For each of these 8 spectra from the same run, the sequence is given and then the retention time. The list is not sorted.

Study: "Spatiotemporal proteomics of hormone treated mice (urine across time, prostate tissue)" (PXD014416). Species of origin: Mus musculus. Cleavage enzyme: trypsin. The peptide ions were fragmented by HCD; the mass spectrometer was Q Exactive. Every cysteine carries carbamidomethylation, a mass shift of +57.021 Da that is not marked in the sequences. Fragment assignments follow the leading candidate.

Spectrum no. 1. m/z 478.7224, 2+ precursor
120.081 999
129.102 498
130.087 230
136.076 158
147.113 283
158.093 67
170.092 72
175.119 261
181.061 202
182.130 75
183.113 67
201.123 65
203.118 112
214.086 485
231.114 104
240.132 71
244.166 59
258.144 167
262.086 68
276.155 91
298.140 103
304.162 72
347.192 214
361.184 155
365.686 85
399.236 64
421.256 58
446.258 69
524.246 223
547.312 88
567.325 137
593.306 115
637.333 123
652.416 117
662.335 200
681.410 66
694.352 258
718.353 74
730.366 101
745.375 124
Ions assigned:
y1: 147.113
y2: 276.155
y3: 347.192
y4: 446.258
y5: 547.312
y6: 662.335
y1-H2O: 129.102
y1-NH3: 130.087
y2-H2O: 258.144
y7-CH4SO: 745.375
b2-CH4SO: 231.114
immonium F: 120.081
Best candidate: FM[Oxidation]DTVAEK 99%
Recorded at 19.5 min

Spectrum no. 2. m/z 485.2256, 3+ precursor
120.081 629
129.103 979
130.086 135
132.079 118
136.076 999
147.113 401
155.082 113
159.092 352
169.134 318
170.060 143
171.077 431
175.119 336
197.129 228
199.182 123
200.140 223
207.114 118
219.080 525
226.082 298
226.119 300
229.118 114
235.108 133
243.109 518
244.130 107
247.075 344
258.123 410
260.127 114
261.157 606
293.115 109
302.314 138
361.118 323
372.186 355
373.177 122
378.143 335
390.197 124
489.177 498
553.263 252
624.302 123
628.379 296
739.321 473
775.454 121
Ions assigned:
y1: 147.113
y2: 261.157
y3: 390.197
y4: 553.263
y5: 624.302
y6: 739.321
b2: 247.075
b3: 361.118
b4: 489.177
y1-H2O: 129.103
y1-NH3: 130.086
y2-NH3: 244.130
y3-H2O: 372.186
y3-NH3: 373.177
a2: 219.080
int AY-CO: 207.114
int LD: 229.118
int AY: 235.108
int NQ: 243.109
int YE: 293.115
immonium Y: 136.076
Best candidate: DMNQILDAYENK 99%
Recorded at 69.3 min

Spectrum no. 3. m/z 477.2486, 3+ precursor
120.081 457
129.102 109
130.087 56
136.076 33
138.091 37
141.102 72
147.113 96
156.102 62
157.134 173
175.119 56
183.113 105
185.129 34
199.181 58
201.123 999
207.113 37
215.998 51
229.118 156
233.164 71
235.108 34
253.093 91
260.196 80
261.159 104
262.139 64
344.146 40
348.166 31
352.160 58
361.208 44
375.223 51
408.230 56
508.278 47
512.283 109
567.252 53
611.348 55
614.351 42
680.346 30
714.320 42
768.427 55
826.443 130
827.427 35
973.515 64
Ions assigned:
y1: 147.113
y2: 260.196
y3: 375.223
y4: 512.283
y5: 611.348
y7: 826.443
y8: 973.515
b2: 229.118
b3: 344.146
y1-H2O: 129.102
y1-NH3: 130.087
a2: 201.123
int FS-CO: 207.113
int LF-CO: 233.164
int FS: 235.108
int HD: 253.093
int LF: 261.159
int VHD: 352.160
immonium F: 120.081
Best candidate: DLDLFSQVHDLK 99%
Recorded at 76.5 min

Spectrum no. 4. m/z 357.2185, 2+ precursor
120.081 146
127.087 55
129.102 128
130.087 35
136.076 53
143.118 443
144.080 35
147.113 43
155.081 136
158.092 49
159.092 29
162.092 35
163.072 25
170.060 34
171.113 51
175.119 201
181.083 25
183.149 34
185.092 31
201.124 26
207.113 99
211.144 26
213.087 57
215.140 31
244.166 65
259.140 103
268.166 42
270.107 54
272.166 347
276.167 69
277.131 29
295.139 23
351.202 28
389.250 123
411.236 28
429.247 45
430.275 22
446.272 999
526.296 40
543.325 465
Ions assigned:
y1: 175.119
y2: 276.167
y3: 389.250
y4: 446.272
y5: 543.325
y5++: 272.166
b2: 171.113
b3: 268.166
y1-NH3: 158.092
y2-NH3: 259.140
y4-NH3: 429.247
y5-NH3: 526.296
a2: 143.118
int PG-CO: 127.087
int PG: 155.081
int LP-CO: 183.149
int LP: 211.144
int LT: 215.140
Best candidate: GLPGLTR 95%
Recorded at 35.2 min

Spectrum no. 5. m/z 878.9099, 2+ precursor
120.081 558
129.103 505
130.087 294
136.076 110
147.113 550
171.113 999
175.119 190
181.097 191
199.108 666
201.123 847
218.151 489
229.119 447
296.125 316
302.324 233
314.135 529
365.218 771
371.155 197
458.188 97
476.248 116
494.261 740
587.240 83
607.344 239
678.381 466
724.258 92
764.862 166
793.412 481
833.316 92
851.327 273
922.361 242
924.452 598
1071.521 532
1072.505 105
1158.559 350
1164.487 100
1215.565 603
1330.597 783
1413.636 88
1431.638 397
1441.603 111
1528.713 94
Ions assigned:
y1: 147.113
y2: 218.151
y3: 365.218
y4: 494.261
y5: 607.344
y6: 678.381
y7: 793.412
y8: 924.452
y9: 1071.521
y10: 1158.559
y11: 1215.565
y12: 1330.597
y13: 1431.638
y14: 1528.713
y14++: 764.862
b2: 229.119
y1-H2O: 129.103
y1-NH3: 130.087
y4-H2O: 476.248
y13-H2O: 1413.636
a2: 201.123
int PT-CO: 171.113
int PT-H2O: 181.097
int PT: 199.108
int PTD-H2O: 296.125
int PTD: 314.135
int PTDG: 371.155
int PTDGS: 458.188
immonium F: 120.081
Best candidate: VEPTDGSFMDAIEFAK 99%
Recorded at 86.5 min

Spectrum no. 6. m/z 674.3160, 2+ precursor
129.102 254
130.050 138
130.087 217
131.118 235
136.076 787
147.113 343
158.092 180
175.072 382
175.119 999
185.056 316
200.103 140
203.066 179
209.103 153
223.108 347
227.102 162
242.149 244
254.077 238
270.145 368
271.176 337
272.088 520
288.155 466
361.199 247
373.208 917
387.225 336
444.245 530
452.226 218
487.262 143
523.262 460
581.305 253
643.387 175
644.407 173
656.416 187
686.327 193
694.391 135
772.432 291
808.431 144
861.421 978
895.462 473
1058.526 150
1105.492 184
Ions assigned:
y1: 147.113
y3: 373.208
y4: 444.245
y5: 581.305
y6: 694.391
y7: 808.431
y8: 895.462
y9: 1058.526
b2: 203.066
y1-H2O: 129.102
y1-NH3: 130.087
b2-H2O: 185.056
b3-H2O: 272.088
a2: 175.072
int HA: 209.103
int PE: 227.102
int SNLH: 452.226
immonium Y: 136.076
Best candidate: DSSYSNLHAPEK 90%
Recorded at 25.8 min

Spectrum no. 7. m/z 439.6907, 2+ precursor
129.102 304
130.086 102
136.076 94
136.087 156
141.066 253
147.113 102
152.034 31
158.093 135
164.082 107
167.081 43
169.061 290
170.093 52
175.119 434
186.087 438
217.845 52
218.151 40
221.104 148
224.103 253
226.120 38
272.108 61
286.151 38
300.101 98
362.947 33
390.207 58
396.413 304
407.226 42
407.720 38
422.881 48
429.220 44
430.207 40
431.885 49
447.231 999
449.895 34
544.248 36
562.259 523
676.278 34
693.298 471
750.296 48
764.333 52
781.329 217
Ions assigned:
y1: 175.119
y3: 390.207
y4: 447.231
y5: 562.259
y6: 693.298
b2: 186.087
y2-NH3: 286.151
y4-H2O: 429.220
y4-NH3: 430.207
y5-H2O: 544.248
y6-NH3: 676.278
b2-NH3: 169.061
b3-NH3: 300.101
a2: 158.093
Best candidate: ANMDGSQR 99%
Recorded at 8.1 min

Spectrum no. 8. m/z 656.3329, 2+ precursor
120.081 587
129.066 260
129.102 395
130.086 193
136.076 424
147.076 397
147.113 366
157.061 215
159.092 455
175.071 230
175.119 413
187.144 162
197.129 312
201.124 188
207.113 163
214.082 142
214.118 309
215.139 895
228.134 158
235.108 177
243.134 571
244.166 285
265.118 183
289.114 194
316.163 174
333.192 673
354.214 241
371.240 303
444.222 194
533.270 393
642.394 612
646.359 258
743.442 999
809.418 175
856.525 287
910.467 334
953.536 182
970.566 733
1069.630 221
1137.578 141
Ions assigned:
y1: 147.113
y2: 333.192
y4: 533.270
y5: 646.359
y6: 809.418
y7: 910.467
b2: 175.071
b4: 289.114
y1-H2O: 129.102
y1-NH3: 130.086
y2-NH3: 316.163
y3-H2O: 444.222
b2-H2O: 157.061
b3-H2O: 214.082
a2: 147.076
int GGL: 228.134
immonium Y: 136.076
immonium W: 159.092
Best candidate: SSGGLTYIAEWK 99%
Recorded at 68.3 min